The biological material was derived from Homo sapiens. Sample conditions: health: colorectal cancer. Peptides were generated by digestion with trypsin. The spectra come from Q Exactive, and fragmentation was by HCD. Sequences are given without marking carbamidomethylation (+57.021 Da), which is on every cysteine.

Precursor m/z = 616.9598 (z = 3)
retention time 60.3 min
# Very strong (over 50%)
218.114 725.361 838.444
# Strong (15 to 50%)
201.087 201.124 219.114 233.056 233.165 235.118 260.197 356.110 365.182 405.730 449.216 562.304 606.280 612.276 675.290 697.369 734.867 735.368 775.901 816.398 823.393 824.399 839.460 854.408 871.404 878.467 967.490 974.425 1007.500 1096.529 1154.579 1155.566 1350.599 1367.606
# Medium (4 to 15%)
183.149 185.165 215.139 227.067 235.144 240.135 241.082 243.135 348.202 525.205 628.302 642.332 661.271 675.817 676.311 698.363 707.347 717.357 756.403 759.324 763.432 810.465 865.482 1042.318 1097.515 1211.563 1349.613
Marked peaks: 218.11 = y2 +AQ, 365.18 = y3 +F, 348.20 = b3 +LPH, 562.30 = b5 +VD, 725.36 = b6 +Y, 838.44 = b7 +I, 967.49 = b8 +E, 1096.53 = b9 +E, 1211.56 = b10 +D, 606.28 = b10^2, 816.40 = b14^2, 201.09 = y2-NH3, 707.35 = b6-H2O, 1367.61 = b12-H2O, 183.15 = a2, 697.37 = a6, 449.22 = internal PHVD, 612.28 = internal PHVDY
Best match: LPHVDYIEEDSSVFAQ (high)
Modified residues: none | Theoretical neutral mass: 1847.8578 Da | Precursor error: -0.1 ppm | Backbone bonds with an ion: 9 of 15 | Protein: Proprotein convertase subtilisin/kexin type 9 (PCSK9, Q8NBP7) | Position in protein: 137-152 | Termini: one end was not made by the enzyme | Residues whose order the peaks leave open: L1-H3, V4-D5, S11-V13, A15-Q16